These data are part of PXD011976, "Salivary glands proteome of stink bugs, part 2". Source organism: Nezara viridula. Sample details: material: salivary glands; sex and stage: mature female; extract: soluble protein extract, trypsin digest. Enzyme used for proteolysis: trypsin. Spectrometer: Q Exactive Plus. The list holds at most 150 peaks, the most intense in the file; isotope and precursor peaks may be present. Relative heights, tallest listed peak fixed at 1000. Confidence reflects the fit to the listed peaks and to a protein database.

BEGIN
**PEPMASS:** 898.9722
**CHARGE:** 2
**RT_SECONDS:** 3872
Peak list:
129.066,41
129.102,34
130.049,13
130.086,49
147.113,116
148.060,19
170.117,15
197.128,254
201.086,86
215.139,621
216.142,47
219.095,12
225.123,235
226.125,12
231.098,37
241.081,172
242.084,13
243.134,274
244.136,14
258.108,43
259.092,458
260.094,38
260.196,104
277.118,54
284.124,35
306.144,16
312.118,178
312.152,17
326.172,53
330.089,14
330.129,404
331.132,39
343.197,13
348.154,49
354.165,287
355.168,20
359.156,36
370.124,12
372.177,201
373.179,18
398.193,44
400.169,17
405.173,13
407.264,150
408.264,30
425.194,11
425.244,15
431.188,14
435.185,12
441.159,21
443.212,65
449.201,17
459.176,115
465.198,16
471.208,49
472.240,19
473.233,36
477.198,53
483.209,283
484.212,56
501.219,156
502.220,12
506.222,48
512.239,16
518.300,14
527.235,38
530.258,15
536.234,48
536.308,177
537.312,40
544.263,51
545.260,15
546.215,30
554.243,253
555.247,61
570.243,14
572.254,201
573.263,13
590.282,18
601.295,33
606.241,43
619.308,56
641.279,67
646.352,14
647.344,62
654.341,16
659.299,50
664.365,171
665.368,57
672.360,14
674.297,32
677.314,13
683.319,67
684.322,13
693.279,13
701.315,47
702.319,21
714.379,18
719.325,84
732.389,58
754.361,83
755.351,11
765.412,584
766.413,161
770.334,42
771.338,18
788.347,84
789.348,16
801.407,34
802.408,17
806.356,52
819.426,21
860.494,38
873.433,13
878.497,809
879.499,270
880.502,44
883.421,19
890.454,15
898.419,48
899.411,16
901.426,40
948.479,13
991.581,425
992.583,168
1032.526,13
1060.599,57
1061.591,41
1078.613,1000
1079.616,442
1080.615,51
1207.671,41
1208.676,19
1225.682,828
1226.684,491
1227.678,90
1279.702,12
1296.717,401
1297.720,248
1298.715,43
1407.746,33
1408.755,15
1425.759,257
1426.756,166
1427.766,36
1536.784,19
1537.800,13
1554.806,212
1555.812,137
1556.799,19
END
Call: EIEEAFSILTQEFLK
Assignment confidence: 99%
Modifications: none | Calculated mass: 1795.9244 Da | Precursor error: +3.0 ppm | Share of listed intensity explained: 87% | Bonds covered: 13 of 14 | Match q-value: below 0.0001 | Protein match: Neuropeptide (NEZAVI_LOCUS15864, A0A9P0HV58) | Residues: 107-121 | Order not shown by the fragments: E1-I2
Identified fragments:
- 1078.613: y9
- 1225.682: y10
- 878.497: y7
- 215.139: a2
- 765.412: y6
- 1226.684: y10 isotope
- 259.092: int EE
- 1079.616: y9 isotope
- 991.581: y8
- 330.129: int EEA
- 1296.717: y11
- 354.165: b3-18
- 483.209: b4-18
- 243.134: b2
- 879.499: y7 isotope
- 1425.759: y12
- 554.243: b5-18
- 1297.720: y11 isotope
- 225.123: b2-18
- 1554.806: y13
- 372.177: b3
- 572.254: b5
- 312.118: int EEA-18
- 536.308: y4
- 241.081: int EE-18
- 664.365: y5
- 992.583: y8 isotope
- 1426.756: y12 isotope
- 766.413: y6 isotope
- 501.219: b4
- 407.264: y3
- 1555.812: y13 isotope
- 147.113: y1
- 260.196: y2
- 1227.678: y10 2nd isotope
- 201.086: int EA
- 719.325: b6
- 788.347: b7-18
- 443.212: int IEEA
- 647.344: y5-17
- 555.247: b5-18 isotope
- 665.368: y5 isotope
- 1060.599: y9-18
- 484.212: b4-18 isotope
- 277.118: int EF
- 477.198: int EEAF
- 806.356: b7
- 544.263: a5
- 1080.615: y9 2nd isotope
- 130.086: y1-17
- 348.154: int EAF
- 506.222: int TQEF
- 216.142: a2 isotope
- 701.315: b6-18
- 880.502: y7 2nd isotope
- 1298.715: y11 2nd isotope
- 258.108: int QE
- 1207.671: y10-18
- 901.426: b8-18
- 537.312: y4 isotope
- 331.132: int EEA isotope
- 860.494: y7-18
- 260.094: int EE isotope
- 231.098: int EE-28
- 359.156: int TQE
- 1427.766: y12 2nd isotope
- 129.102: y1-18
- 1407.746: y12-18
- 408.264: y3 isotope
- 702.319: b6-18 isotope
- 355.168: b3-18 isotope
- 1536.784: y13-18
- 1208.676: y10-18 isotope
- 472.240: int LTQE
- 373.179: b3 isotope
- 789.348: b7-18 isotope
- 306.144: int AFS
- 1408.755: y12-18 isotope
- 890.454: precursor-17^2
- 646.352: y5-18
- 244.136: b2 isotope
- 518.300: y4-18
- 242.084: int EE-18 isotope
- 405.173: int QEF
- 343.197: int LTQ
- 1537.800: y13-18 isotope
- 1032.526: b9
- 435.185: int EAFS
- 502.220: b4 isotope
- 1279.702: y11-17
- 226.125: b2-18 isotope